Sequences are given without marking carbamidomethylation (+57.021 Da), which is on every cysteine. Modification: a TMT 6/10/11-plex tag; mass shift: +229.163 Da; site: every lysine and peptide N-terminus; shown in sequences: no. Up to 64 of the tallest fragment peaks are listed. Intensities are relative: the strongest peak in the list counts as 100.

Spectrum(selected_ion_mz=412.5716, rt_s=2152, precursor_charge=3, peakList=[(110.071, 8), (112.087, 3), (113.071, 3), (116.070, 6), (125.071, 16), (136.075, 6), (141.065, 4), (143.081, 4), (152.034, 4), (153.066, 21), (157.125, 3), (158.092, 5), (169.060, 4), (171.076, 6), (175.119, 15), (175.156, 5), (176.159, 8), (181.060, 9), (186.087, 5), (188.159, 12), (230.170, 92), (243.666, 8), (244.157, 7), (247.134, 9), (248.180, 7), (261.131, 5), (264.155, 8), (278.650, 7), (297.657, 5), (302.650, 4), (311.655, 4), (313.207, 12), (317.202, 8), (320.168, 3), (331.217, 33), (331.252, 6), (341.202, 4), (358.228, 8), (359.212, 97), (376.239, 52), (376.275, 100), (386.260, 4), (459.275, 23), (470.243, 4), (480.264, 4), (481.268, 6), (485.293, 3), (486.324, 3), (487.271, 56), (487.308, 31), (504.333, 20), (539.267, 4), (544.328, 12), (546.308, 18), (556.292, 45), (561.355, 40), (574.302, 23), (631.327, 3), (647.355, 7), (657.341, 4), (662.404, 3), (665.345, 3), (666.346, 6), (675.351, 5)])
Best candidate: EQSTGQK, very strong
Elemental formula: C46[13C]8H92N12[15N]2O18; Monoisotopic mass: 1234.6923 Da; Matched intensity: 66%; Bond coverage: 6 of 6; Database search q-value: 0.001; Source protein: Hypoxia up-regulated protein 1 (HYOU1, Q9Y4L1); Protein's organism: Homo sapiens
Peaks accounted for: 158.09 int. GQ-28 | 186.09 int. GQ | 230.17 cleaved tag | 244.16 y2-17^2+ | 331.22 a1 | 359.21 b1 | 376.28 y1 | 459.28 a2 | 470.24 b2-17 | 486.32 y2-18 | 487.27 b2 | 487.31 y2-17 | 504.33 y2 | 544.33 y3-17 | 546.31 a3 | 556.29 b3-18 | 561.36 y3 | 574.30 b3 | 647.36 a4 | 657.34 b4-18 | 662.40 y4 | 675.35 b4

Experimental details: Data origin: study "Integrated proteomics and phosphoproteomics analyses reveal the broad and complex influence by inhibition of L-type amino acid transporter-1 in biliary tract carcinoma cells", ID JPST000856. Source organism: Homo sapiens. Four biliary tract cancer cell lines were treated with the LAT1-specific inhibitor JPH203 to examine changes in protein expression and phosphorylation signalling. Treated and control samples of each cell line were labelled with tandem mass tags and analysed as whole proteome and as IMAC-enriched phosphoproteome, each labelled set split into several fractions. Sample details: strain: KKU-100; material: biliary tract cancer cells; extract: whole proteome. For digestion, trypsin was used. What were the spectra measured on? Q Exactive.